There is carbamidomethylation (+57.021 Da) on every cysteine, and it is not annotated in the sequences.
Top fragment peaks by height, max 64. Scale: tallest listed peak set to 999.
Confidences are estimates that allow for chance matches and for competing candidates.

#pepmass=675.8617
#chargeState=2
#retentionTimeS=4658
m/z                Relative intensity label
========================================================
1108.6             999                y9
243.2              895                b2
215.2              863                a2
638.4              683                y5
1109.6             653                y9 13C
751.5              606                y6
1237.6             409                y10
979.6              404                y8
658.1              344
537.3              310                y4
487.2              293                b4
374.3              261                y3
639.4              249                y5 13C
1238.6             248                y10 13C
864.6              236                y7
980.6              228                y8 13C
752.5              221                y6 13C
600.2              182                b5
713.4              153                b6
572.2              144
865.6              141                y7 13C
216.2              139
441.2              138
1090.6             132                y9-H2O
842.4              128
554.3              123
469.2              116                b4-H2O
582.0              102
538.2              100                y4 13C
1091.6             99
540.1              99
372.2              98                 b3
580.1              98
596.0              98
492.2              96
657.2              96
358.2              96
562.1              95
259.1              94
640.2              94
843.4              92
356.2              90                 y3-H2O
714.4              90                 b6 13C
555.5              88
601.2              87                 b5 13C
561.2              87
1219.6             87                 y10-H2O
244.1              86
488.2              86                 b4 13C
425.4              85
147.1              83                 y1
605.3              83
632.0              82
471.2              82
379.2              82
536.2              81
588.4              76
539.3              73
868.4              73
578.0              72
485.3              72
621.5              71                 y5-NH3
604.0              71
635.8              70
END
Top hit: IEEDLLTYNIK
Conf.: very high
PTMs: none | Mass error: +0.7 ppm | Intensity explained: 73% | Bond coverage: 9 of 10 | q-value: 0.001 | Order not fixed by the main ion series: N9-I10

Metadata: The digesting enzyme was trypsin. The instrument was Orbitrap Fusion Lumos, and the fragmentation method was HCD. Fragment m/z values are accurate only to about 0.5.